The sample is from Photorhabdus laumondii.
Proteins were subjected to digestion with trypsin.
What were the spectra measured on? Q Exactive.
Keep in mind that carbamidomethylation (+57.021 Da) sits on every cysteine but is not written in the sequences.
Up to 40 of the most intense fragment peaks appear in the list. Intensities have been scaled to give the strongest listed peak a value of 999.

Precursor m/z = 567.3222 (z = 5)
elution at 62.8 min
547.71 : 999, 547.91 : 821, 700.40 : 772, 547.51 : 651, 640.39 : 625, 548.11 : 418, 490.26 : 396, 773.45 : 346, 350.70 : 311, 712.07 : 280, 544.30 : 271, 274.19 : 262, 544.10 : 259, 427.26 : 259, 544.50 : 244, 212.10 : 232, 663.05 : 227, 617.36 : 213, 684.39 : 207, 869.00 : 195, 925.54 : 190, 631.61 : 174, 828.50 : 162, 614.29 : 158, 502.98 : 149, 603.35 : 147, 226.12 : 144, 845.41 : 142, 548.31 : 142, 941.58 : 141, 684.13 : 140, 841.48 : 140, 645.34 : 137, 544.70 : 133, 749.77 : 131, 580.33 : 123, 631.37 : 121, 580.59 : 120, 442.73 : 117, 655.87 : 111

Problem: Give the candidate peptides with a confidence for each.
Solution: VPNGFAIFHLDDVKPQIIKPLSEVR
Certainty: near certain

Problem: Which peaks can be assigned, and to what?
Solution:
y24(5+) M+1 547.71
y24(5+) M+2 547.91
y6 700.40
y24(5+) 547.51
y11(2+) 640.39
y24(5+) M+3 548.11
y4 490.26
y20(3+) 773.45
y6(2+) 350.70
y18(3+) 712.07
y2 274.19
y11(3+) 427.26
internal PN 212.10
y17(3+) 663.05
y16(3+) 617.36
y15(2+) 869.00
y16(2+) 925.54
y7 828.50
y13(3+) 502.98
y5 603.35
internal PQ 226.12
y8 941.58
y22(3+) 841.48
y19(3+) 749.77